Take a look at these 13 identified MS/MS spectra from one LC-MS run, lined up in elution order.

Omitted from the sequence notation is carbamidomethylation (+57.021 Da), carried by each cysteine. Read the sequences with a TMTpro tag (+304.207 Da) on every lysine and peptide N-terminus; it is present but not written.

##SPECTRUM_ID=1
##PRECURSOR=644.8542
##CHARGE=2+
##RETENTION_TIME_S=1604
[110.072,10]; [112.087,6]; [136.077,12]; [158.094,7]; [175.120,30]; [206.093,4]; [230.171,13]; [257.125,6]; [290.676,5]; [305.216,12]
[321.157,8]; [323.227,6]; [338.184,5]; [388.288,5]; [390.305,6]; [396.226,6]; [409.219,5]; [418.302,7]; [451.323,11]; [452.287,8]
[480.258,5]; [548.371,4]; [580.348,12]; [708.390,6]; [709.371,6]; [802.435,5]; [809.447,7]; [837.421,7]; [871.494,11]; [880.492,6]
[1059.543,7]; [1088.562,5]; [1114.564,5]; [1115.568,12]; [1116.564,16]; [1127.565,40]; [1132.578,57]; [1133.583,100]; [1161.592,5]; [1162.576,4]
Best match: FQQTAAYR
Assignment confidence: firm
Fragment ions: {"y(1) +R": 175.120, "y(2) +Y": 338.184, "y(3) +A": 409.219, "y(4) +A": 480.258, "y(6) +QT": 709.371, "y(7) +Q": 837.421, "b(1) +F": 452.287, "b(2) +Q": 580.348, "b(3) +Q": 708.390, "b(4) +T": 809.447, "b(5) +A": 880.492, "b(7) +AY": 1114.564, "y(1)-NH3": 158.094, "y(2)-NH3": 321.157, "imm(R-NH3)": 112.087, "imm(Y)": 136.077, "cleaved tag": 305.216}

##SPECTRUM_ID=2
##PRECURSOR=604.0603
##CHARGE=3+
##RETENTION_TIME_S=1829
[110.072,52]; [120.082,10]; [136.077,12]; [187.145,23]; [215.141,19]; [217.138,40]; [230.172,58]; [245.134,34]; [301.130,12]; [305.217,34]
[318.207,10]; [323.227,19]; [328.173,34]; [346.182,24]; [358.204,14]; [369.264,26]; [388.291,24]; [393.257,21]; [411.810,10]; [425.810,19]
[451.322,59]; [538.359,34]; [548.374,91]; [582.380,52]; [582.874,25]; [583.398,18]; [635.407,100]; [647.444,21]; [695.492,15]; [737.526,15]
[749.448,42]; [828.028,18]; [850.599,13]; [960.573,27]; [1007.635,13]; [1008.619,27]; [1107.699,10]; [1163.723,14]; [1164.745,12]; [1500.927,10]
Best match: KLPTDVPK
Assignment confidence: firm
Fragment ions: {"y(1) +K": 451.322, "y(2) +P": 548.374, "y(3) +V": 647.444, "y(6) +PTD": 960.573, "b(1) +K": 737.526, "b(1)++": 369.264, "b(2) +L": 850.599, "b(2)++": 425.810, "b(5) +PTD": 1163.723, "cleaved tag": 305.217}

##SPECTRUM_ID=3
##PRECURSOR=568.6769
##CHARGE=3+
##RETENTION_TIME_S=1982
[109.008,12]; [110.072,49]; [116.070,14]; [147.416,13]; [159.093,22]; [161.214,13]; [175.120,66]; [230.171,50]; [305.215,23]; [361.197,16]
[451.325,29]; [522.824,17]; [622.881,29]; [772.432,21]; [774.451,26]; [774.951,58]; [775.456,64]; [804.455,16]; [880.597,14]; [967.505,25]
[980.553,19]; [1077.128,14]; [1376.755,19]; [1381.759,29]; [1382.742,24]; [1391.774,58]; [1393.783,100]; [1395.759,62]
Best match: KYGSVTVWR
Assignment confidence: firm
Fragment ions: {"y(1) +R": 175.120, "y(2) +W": 361.197, "y(8)": 967.505, "b(4)++": 522.824, "b(6)++ +VT": 622.881, "imm(W)": 159.093, "cleaved tag": 305.215}

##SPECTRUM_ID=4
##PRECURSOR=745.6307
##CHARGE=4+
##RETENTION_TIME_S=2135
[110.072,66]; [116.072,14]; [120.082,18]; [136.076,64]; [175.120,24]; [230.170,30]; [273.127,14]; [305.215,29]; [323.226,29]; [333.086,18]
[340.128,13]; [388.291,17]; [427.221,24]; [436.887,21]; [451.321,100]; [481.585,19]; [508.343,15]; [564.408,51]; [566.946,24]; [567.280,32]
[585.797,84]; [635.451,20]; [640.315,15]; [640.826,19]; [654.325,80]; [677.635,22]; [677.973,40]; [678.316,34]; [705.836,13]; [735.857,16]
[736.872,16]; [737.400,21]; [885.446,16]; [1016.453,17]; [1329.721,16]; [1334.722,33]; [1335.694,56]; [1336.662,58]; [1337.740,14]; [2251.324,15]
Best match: RGHDDLGDHYLDCGDLSNALK
Assignment confidence: good
Fragment ions: {"y(1) +K": 451.321, "y(2) +L": 564.408, "y(3) +A": 635.451, "b(5)": 885.446, "b(8)++ +LGD": 585.797, "b(9)++ +H": 654.325, "b(10)++ +Y": 735.857, "b(12)+++ +LD": 566.946, "b(15)+++ +CGD": 677.635, "int(DCG)": 333.086, "imm(H)": 110.072, "imm(Y)": 136.076, "cleaved tag": 305.215, "b(12)+++ isotope": 567.280, "b(15)+++ isotope": 677.973}

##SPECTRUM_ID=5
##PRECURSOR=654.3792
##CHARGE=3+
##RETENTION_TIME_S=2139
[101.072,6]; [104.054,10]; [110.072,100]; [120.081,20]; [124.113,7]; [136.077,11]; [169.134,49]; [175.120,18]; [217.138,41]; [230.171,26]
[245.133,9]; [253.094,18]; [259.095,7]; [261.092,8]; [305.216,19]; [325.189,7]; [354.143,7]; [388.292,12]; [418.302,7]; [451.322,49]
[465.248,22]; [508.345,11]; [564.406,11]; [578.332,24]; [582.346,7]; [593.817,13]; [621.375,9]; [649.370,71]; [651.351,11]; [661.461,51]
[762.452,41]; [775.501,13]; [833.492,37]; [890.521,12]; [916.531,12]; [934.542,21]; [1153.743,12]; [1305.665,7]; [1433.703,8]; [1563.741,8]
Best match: CLALATHDNPLK
Assignment confidence: firm
Fragment ions: {"y(1) +K": 451.322, "y(2) +L": 564.406, "y(3) +P": 661.461, "y(4) +N": 775.501, "y(5) +D": 890.521, "b(1) +C": 465.248, "b(2) +L": 578.332, "b(3) +A": 649.370, "b(4) +L": 762.452, "b(5) +A": 833.492, "b(6) +T": 934.542, "b(8)++ +HD": 593.817, "b(6)-H2O": 916.531, "a(3)": 621.375, "int(HD)": 253.094, "int(NPL)": 325.189, "int(THD)": 354.143, "imm(H)": 110.072, "cleaved tag": 305.216}

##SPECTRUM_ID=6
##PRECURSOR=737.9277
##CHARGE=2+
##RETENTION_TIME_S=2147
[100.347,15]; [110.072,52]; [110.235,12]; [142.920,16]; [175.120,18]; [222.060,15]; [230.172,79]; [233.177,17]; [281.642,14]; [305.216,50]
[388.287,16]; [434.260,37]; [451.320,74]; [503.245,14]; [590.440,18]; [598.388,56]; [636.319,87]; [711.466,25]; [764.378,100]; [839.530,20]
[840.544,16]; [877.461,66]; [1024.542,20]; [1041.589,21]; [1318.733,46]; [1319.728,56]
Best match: ESDQLFK
Assignment confidence: firm
Fragment ions: {"y(1) +K": 451.320, "y(2) +F": 598.388, "y(3) +L": 711.466, "y(4) +Q": 839.530, "y(6) +SD": 1041.589, "b(1) +E": 434.260, "b(3) +SD": 636.319, "b(4) +Q": 764.378, "b(5) +L": 877.461, "b(6) +F": 1024.542, "cleaved tag": 305.216}

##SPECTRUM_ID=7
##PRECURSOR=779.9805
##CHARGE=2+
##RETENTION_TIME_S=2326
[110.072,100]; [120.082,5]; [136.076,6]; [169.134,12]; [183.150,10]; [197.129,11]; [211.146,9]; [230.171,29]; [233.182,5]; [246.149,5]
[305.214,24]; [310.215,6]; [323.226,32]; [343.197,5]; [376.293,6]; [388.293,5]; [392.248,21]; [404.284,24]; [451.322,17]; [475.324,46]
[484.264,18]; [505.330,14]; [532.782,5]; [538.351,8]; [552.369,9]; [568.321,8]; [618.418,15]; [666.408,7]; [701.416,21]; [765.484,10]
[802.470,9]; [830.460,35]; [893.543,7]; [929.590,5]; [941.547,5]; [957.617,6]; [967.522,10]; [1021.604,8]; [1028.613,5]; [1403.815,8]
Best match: SILFQQSK
Assignment confidence: firm
Fragment ions: {"y(1) +K": 451.322, "y(2) +S": 538.351, "y(3) +Q": 666.408, "y(5) +FQ": 941.547, "b(1) +S": 392.248, "b(2) +I": 505.330, "b(3) +L": 618.418, "b(4) +F": 765.484, "b(5) +Q": 893.543, "b(6) +Q": 1021.604, "imm(F)": 120.082, "cleaved tag": 305.214}

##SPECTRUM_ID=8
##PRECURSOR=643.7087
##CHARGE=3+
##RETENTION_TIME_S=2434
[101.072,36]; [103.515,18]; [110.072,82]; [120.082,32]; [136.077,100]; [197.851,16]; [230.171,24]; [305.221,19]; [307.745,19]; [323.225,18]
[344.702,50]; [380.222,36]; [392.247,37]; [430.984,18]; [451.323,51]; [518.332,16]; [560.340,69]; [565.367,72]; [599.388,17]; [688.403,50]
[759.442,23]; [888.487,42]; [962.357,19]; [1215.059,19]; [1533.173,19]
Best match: SPAQAELSYLNK
Assignment confidence: firm
Fragment ions: {"y(1) +K": 451.323, "y(2) +N": 565.367, "b(1) +S": 392.247, "b(3) +PA": 560.340, "b(4) +Q": 688.403, "b(5) +A": 759.442, "b(6) +E": 888.487, "imm(Q)": 101.072, "imm(Y)": 136.077}

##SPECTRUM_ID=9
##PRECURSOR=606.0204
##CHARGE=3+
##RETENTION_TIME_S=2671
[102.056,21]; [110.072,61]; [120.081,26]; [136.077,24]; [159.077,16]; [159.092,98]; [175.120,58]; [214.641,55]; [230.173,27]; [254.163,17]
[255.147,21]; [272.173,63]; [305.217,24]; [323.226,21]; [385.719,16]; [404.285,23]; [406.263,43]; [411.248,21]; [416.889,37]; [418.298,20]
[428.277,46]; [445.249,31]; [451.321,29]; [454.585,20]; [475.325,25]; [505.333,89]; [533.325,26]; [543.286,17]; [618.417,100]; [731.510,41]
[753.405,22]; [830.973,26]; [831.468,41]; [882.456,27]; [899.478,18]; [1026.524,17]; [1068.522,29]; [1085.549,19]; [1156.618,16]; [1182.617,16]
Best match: TVLIWENLDRPR
Assignment confidence: firm
Fragment ions: {"y(1) +R": 175.120, "y(2) +P": 272.173, "y(3) +R": 428.277, "y(3)++": 214.641, "y(6)++ +NLD": 385.719, "y(7) +E": 899.478, "y(8) +W": 1085.549, "y(8)++": 543.286, "b(1) +T": 406.263, "b(2) +V": 505.333, "b(3) +L": 618.417, "b(4) +I": 731.510, "y(2)-H2O": 254.163, "y(2)-NH3": 255.147, "y(3)-NH3": 411.248, "y(6)-NH3": 753.405, "y(7)-NH3": 882.456, "y(8)-NH3": 1068.522, "imm(E)": 102.056, "imm(W)": 159.092, "cleaved tag": 305.217}

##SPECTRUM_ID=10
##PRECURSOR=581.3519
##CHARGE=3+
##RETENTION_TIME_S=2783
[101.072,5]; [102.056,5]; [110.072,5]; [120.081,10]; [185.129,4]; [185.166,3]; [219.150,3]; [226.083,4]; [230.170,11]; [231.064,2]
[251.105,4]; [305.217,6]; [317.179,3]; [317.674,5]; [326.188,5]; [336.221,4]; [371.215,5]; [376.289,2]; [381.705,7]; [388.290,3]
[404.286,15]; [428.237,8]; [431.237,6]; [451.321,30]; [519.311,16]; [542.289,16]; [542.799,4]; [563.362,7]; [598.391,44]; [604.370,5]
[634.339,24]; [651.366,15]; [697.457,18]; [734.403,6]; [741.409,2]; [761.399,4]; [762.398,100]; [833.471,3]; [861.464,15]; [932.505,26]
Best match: VDDQVAIVFK
Assignment confidence: firm
Fragment ions: {"y(1) +K": 451.321, "y(2) +F": 598.391, "y(3) +V": 697.457, "b(1) +V": 404.286, "b(2) +D": 519.311, "b(3) +D": 634.339, "b(4) +Q": 762.398, "b(5) +V": 861.464, "b(6) +A": 932.505, "a(1)": 376.289, "a(4)": 734.403, "a(5)": 833.471, "int(AI)": 185.129, "int(DD)": 231.064, "imm(Q)": 101.072, "imm(F)": 120.081, "cleaved tag": 305.217}

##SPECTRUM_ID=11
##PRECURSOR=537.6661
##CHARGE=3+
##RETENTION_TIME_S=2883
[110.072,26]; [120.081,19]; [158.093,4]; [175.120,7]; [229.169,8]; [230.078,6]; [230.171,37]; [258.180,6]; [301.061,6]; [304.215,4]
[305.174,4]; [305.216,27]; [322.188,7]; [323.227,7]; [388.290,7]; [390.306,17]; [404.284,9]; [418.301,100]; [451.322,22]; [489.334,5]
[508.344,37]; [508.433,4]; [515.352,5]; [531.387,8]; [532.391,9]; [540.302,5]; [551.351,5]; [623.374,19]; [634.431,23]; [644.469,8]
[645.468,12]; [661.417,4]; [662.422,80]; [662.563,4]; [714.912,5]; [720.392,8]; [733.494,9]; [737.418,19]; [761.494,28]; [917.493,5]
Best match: LPFVINDGK
Assignment confidence: firm
Fragment ions: {"y(1) +K": 451.322, "y(2) +G": 508.344, "y(3) +D": 623.374, "y(4) +N": 737.418, "b(1) +L": 418.301, "b(2) +P": 515.352, "b(3) +F": 662.422, "b(4) +V": 761.494, "y(4)-NH3": 720.392, "y(7)-NH3++": 540.302, "a(1)": 390.306, "a(3)": 634.431, "a(4)": 733.494, "int(ND)": 230.078, "imm(F)": 120.081, "cleaved tag": 305.216}

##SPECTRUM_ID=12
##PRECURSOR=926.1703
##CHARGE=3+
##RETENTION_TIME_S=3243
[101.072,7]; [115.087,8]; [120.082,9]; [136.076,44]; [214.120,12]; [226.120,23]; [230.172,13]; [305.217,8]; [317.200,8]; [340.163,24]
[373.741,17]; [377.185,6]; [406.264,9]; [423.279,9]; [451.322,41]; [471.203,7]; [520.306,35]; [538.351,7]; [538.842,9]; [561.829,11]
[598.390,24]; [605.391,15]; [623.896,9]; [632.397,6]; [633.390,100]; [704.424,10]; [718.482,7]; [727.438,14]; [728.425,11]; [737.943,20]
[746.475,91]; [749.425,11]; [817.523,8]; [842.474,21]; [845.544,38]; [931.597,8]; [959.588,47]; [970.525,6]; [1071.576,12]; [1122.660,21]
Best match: TNLIVNYLPQNMTQDEFK
Assignment confidence: firm
Fragment ions: {"y(1) +K": 451.322, "y(2) +F": 598.390, "y(3) +E": 727.438, "y(4) +D": 842.474, "y(5) +Q": 970.525, "y(6) +T": 1071.576, "b(1) +T": 406.264, "b(2) +N": 520.306, "b(3) +L": 633.390, "b(4) +I": 746.475, "b(5) +V": 845.544, "b(6) +N": 959.588, "b(7) +Y": 1122.660, "a(3)": 605.391, "a(4)": 718.482, "a(6)": 931.597, "int(VN)": 214.120, "int(PQ)": 226.120, "int(PQN)": 340.163, "int(VNY)": 377.185, "int(PQNM)": 471.203, "imm(Q)": 101.072, "imm(F)": 120.082, "imm(Y)": 136.076, "cleaved tag": 305.217}

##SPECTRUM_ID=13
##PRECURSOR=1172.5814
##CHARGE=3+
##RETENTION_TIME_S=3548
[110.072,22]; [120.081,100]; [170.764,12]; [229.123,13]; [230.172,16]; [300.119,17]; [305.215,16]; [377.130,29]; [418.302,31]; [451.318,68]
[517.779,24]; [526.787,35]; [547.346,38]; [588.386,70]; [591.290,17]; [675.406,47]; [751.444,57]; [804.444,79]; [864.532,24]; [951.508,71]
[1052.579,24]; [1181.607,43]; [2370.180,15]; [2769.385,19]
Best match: LEQEFTECFSAIVEGDSFEEIYHK
Assignment confidence: good
Fragment ions: {"y(1) +K": 451.318, "y(2) +H": 588.386, "y(3) +Y": 751.444, "y(4) +I": 864.532, "b(1) +L": 418.302, "b(2) +E": 547.346, "b(3) +Q": 675.406, "b(4) +E": 804.444, "b(5) +F": 951.508, "b(6) +T": 1052.579, "b(7) +E": 1181.607, "imm(H)": 110.072, "imm(F)": 120.081, "cleaved tag": 305.215}

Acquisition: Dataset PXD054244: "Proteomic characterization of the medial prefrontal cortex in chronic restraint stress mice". Sample: Mus musculus. Recorded for this sample: material: medial prefrontal cortex. The proteins had been digested by trypsin. Instrument: Orbitrap Fusion Lumos.